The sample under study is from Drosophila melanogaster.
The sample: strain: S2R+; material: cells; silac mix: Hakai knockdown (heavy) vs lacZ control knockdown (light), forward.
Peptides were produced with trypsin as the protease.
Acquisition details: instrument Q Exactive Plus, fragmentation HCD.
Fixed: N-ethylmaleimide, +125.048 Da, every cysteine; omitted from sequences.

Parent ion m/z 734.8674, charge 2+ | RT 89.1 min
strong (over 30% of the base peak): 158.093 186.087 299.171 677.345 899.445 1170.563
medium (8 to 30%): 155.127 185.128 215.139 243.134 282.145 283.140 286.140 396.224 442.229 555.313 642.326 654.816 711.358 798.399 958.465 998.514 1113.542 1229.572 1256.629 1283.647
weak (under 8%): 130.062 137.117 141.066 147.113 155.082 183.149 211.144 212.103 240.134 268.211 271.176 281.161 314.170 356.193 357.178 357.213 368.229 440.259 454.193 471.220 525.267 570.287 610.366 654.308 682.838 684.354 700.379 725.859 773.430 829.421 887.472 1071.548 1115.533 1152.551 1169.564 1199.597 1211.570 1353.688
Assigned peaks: 185.128 [y1 +R[+10.0083]], 314.170 [y2 +E], 442.229 [y3 +Q], 555.313 [y4 +L], 684.354 [y5 +E], 798.399 [y6 +N], 899.445 [y7 +T], 998.514 [y8 +V], 1113.542 [y9 +D], 1170.563 [y10 +G], 1283.647 [y11 +L], 642.326 [y11(2+)], 186.087 [b2 +NA], 299.171 [b3 +L], 356.193 [b4 +G], 471.220 [b5 +D], 570.287 [b6 +V], 1152.551 [y10-18], 281.161 [b3-18], 282.145 [b3-17], 454.193 [b5-17], 654.308 [b7-17], 158.093 [a2], 271.176 [a3], 725.859 [parent-18(2+)], 215.139 [EL-28 internal], 243.134 [EL internal], 286.140 [LGD internal], 357.178 [NEL internal]
Sequence: NALGDVTNELQER[+10.0083] (0.99)
Elemental formula: C53[13C]6H99N15[15N]4O24
Calculated monoisotopic mass: 1467.7193 Da
Matched intensity: 67%
Bonds covered: 11 of 12
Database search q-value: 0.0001
Observed mass: 1467.720 Da
Order not shown by the fragments: N1-A2